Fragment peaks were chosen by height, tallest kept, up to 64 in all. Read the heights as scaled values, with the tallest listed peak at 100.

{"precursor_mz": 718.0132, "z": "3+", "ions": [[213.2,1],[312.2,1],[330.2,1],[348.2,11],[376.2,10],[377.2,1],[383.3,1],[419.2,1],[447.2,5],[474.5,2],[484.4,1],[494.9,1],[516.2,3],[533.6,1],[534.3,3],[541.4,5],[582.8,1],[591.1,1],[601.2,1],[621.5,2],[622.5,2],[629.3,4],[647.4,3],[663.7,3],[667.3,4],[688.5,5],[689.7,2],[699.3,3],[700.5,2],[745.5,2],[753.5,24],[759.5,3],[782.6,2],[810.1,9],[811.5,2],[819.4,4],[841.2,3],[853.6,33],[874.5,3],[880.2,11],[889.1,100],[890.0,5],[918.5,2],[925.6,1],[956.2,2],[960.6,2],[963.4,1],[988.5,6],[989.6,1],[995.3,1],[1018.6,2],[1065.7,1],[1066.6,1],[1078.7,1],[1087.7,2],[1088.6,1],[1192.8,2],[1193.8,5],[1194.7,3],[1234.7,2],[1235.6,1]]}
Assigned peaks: 348.2 -> a2; 376.2 -> b2; 377.2 -> b2 isotope; 447.2 -> b3; 516.2 -> b4-18; 534.3 -> b4; 541.4 -> y5; 629.3 -> b5-18; 647.4 -> b5; 667.3 -> y12^2; 688.5 -> y6; 689.7 -> y6 isotope; 753.5 -> y14^2; 759.5 -> y7; 810.1 -> y15^2; 819.4 -> b7; 853.6 -> y16^2; 874.5 -> y8; 880.2 -> y17-18^2; 889.1 -> y17^2; 918.5 -> b8; 988.5 -> y9; 989.6 -> y9 isotope; 1234.7 -> y11; 1235.6 -> y11 isotope
Ranking:
1. [Delta:H(2)C(2)]-YWASLGDVFVNDAFGTAHR	likely

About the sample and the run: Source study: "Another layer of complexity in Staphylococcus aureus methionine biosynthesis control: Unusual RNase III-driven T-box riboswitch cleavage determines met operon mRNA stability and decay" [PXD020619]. The sample originates from Staphylococcus aureus subsp. aureus str. Newman. Sample conditions: strain: Newman; material: cells; medium: chemically defined medium without methionine; treatment: methionine addition after methionine deprivation; dose: 10 mM methionine. Proteolysis: trypsin. The fragment scans are low resolution (about ±0.5 m/z).